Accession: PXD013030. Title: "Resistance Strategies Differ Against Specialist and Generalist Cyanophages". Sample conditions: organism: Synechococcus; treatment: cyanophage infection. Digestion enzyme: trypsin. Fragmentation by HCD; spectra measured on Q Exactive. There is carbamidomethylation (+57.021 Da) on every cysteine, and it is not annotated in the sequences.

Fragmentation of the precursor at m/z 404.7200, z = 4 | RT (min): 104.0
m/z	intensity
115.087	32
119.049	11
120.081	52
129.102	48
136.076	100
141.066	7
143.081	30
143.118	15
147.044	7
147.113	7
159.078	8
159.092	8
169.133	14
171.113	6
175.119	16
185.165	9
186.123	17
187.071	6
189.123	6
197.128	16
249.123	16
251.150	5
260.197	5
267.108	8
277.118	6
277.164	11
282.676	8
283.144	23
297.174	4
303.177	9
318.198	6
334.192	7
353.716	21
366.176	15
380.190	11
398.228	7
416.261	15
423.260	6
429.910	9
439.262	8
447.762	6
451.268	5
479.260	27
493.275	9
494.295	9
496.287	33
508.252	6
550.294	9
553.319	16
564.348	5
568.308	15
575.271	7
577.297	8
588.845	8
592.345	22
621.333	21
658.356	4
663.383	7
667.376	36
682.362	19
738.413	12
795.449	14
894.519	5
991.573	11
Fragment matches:
120.081 Imm-F
136.076 Imm-Y
175.119 y1
277.164 y4++
283.144 a2
303.177 y2
380.190 int. IEH
398.228 y6++
416.261 y3
447.762 y7++
479.260 int. VIEH
493.275 int. IEHI
496.287 y8++
508.252 int. EHIQ
553.319 y4
588.845 y10++
682.362 y5
795.449 y6
894.519 y7
991.573 y8
Peptide call: YFEGKPVIEHIQR
How sure: almost certain, 99%
Runners-up: none in contention
Elemental formula: C75H114N20O20 | Precursor neutral mass: 1614.851 Da